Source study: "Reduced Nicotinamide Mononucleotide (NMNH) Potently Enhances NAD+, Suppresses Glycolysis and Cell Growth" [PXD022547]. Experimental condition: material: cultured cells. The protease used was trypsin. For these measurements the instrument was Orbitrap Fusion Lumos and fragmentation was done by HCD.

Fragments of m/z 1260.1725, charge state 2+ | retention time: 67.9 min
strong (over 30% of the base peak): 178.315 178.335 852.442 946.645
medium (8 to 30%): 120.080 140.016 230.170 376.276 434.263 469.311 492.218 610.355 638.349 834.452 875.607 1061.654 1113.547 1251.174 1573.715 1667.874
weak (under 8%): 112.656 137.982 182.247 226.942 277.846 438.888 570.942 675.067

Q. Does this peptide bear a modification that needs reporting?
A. The answer is yes: a TMT 6/10/11-plex tag on the N-terminus, a TMT 6/10/11-plex tag on K14 and a TMT 6/10/11-plex tag on K17.

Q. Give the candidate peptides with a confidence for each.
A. [TMT6plex]-GFGFVDFNSEEDAK[TMT6plex]AAK[TMT6plex]
Estimated confidence: near certain

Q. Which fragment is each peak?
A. {"120.08": "imm. F", "230.17": "cleaved tag", "376.28": "y1", "434.26": "b2", "610.36": "a4", "638.35": "b4", "834.45": "y11++", "852.44": "b6", "875.61": "y4", "946.65": "y5", "1061.65": "y6", "1113.55": "b8", "1251.17": "prec-H2O++", "1573.72": "b12", "1667.87": "y11"}

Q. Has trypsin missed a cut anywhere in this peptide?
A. Cleavage was missed after K14, for a total of 1.

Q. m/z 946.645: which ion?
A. m/z 946.645 is labelled y5, which refers to the last 5 residues (AKAAK), charge 1+.